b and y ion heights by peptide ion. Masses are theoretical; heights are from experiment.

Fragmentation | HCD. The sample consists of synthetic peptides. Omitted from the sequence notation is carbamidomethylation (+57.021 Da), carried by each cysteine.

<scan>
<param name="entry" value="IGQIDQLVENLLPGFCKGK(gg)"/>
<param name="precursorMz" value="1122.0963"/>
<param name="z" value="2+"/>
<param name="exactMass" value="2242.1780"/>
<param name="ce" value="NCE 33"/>
<mz>261.156 299.171 318.177 446.272 527.282 606.303 655.341 753.371 768.425 810.393 867.493 907.445 1020.530 1110.579 1133.614 1223.663 1247.656 1376.699 1475.767</mz>
<intensity>3 16 4 7 8 9 5 4 5 3 3 100 13 3 4 10 8 8 7</intensity>
<label>"y1+" "b3+" "y2+" "y3+" "b5+" "y4+" "b6+" "y5+" "b7+" "y6+" "b8+" "y7+" "y8+" "b10+" "y9+" "b11+" "y10+" "y11+" "y12+"</label>
</scan>

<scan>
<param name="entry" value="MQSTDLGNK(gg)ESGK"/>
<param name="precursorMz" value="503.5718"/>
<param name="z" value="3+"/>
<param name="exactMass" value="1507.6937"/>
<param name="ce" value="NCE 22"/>
<mz>147.113 204.134 260.106 291.166 347.138 388.698 417.209 420.209 473.751 563.213 581.789 625.305 662.347 689.334 733.319 776.390 833.411 1061.522</mz>
<intensity>3 4 26 8 3 4 7 8 26 13 8 100 6 33 3 4 10 3</intensity>
<label>"y1+" "y2+" "b2+" "y3+" "b3+" "y6++" "y7++" "y4+" "y8++" "b5+" "y10++" "y11++" "y5+" "y12++" "b7+" "y6+" "y7+" "y9+"</label>
</scan>

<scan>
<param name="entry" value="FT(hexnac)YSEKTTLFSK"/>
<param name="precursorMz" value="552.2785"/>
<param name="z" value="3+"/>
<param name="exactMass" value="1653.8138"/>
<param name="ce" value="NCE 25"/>
<mz>147.113 234.145 381.213 494.297 520.785 595.345 602.316 696.393 824.488 953.530 1040.562 1203.626</mz>
<intensity>12 31 21 4 15 7 100 23 21 12 26 30</intensity>
<label>"y1+" "y2+" "y3+" "y4+" "y9++" "y5+" "y10++" "y6+" "y7+" "y8+" "y9+" "y10+"</label>
</scan>

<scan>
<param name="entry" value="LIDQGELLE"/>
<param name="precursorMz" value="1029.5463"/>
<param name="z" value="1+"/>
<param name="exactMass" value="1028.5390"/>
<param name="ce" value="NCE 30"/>
<mz>148.060 227.175 261.145 342.202 374.229 470.261 527.282 656.325 688.351 769.409 882.493</mz>
<intensity>3 51 13 31 4 19 15 100 4 47 7</intensity>
<label>"y1+" "b2+" "y2+" "b3+" "y3+" "b4+" "b5+" "b6+" "y6+" "b7+" "b8+"</label>
</scan>

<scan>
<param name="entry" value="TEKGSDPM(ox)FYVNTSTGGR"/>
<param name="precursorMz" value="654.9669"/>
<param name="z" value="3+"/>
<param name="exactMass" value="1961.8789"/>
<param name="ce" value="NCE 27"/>
<mz>175.119 231.098 232.140 289.162 346.670 358.167 359.193 390.210 396.204 431.684 477.242 477.736 503.246 505.218 551.270 578.289 586.750 618.273 624.788 636.284 673.314 692.332 715.326 743.830 791.401 862.361 866.902 954.464 1009.430 1101.532 1172.493 1271.561</mz>
<intensity>2 8 2 6 1 14 2 11 2 33 30 2 3 29 2 29 23 37 1 9 16 100 6 3 66 33 2 25 23 13 11 3</intensity>
<label>"y1+" "b2+" "y2+" "y3+" "y7++" "b7++" "b3+" "y4+" "y8++" "b8++" "y5+" "y9++" "b5+" "b9++" "y10++" "y6+" "b10++" "b6+" "y11++" "b11++" "y12++" "y7+" "b7+" "b13++" "y8+" "b8+" "y16++" "y9+" "b9+" "y10+" "b10+" "b11+"</label>
</scan>

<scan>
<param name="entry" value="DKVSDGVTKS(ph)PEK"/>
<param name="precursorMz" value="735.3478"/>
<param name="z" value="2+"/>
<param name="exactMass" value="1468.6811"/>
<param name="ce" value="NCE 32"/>
<mz>147.113 244.129 276.155 343.198 373.208 430.230 540.207 545.257 564.253 613.787 662.295 668.302 677.834 701.346 769.349 802.394 925.439 930.489 1040.466 1127.498 1226.566 1323.583</mz>
<intensity>25 87 5 100 70 23 21 64 5 28 11 12 79 26 34 25 50 61 22 90 48 6</intensity>
<label>"y1+" "b2+" "y2+" "b3+" "y3+" "b4+" "y4+" "b5+" "y10++" "y11++" "b12++" "y5+" "y12++" "b7+" "y6+" "b8+" "y8+" "b9+" "y9+" "y10+" "y11+" "b12+"</label>
</scan>

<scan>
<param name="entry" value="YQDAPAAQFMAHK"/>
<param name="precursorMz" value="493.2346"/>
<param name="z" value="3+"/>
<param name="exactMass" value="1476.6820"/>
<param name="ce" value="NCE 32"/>
<mz>147.113 284.172 292.129 317.163 355.209 407.156 416.710 452.229 478.193 486.249 500.755 536.274 575.246 593.787 633.318 646.283 717.320 761.376 832.413 903.451 1000.503 1071.540</mz>
<intensity>19 30 23 5 23 15 5 4 25 25 100 10 7 5 49 19 8 21 31 24 19 3</intensity>
<label>"y1+" "y2+" "b2+" "y5++" "y3+" "b3+" "y7++" "y8++" "b4+" "y4+" "y9++" "y10++" "b5+" "y11++" "y5+" "b6+" "b7+" "y6+" "y7+" "y8+" "y9+" "y10+"</label>
</scan>

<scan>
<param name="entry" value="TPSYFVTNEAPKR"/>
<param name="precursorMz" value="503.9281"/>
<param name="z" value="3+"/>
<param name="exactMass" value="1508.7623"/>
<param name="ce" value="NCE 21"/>
<mz>175.119 199.108 236.156 286.140 357.698 400.267 408.222 449.203 457.756 471.304 531.291 596.271 600.346 612.822 656.338 695.340 704.865 714.389 796.388 815.437 910.430 914.505 1039.473</mz>
<intensity>1 30 9 4 4 19 12 4 17 12 65 6 6 26 100 7 17 6 1 6 3 1 4</intensity>
<label>"y1+" "b2+" "y4++" "b3+" "y6++" "y3+" "y7++" "b4+" "y8++" "y4+" "y9++" "b5+" "y5+" "y10++" "y11++" "b6+" "y12++" "y6+" "b7+" "y7+" "b8+" "y8+" "b9+"</label>
</scan>

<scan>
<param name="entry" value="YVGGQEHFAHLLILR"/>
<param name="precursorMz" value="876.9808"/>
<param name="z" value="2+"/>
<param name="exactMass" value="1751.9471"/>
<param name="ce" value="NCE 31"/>
<mz>175.119 263.139 288.203 320.160 401.287 514.371 560.343 563.757 624.864 627.455 634.283 676.841 717.404 745.915 764.514 771.342 795.449 835.551 918.410 982.620 989.448 1119.679 1126.506 1239.591 1248.721 1352.675 1465.759 1490.823</mz>
<intensity>31 11 16 4 17 21 15 4 6 15 5 7 21 100 32 19 29 60 13 63 14 43 12 8 25 7 7 17</intensity>
<label>"y1+" "b2+" "y2+" "b3+" "y3+" "y4+" "y9++" "b10++" "y10++" "y5+" "b6+" "b12++" "y12++" "y13++" "y6+" "b7+" "y14++" "y7+" "b8+" "y8+" "b9+" "y9+" "b10+" "b11+" "y10+" "b12+" "b13+" "y13+"</label>
</scan>